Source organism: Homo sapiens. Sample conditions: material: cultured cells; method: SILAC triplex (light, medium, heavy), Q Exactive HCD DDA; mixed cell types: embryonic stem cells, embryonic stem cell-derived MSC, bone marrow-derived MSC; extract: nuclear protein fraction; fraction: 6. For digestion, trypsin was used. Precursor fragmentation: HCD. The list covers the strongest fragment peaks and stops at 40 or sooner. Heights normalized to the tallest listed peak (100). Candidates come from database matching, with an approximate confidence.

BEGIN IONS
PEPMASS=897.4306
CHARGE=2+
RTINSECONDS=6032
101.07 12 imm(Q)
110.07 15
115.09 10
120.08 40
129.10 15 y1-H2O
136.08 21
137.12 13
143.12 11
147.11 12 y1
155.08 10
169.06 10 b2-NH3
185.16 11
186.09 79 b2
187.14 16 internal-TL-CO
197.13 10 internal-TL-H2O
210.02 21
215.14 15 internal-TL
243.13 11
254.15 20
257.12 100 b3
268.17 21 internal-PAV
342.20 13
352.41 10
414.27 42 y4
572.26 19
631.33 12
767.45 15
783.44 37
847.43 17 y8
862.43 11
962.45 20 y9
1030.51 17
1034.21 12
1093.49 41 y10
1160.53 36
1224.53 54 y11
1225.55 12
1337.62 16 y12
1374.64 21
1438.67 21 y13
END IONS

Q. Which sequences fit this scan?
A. GQAVTLMMDATNM[+15.9949]PAVK
Assignment confidence: 99%

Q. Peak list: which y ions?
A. y1, y4, y8, y9, y10, y11, y12 and y13.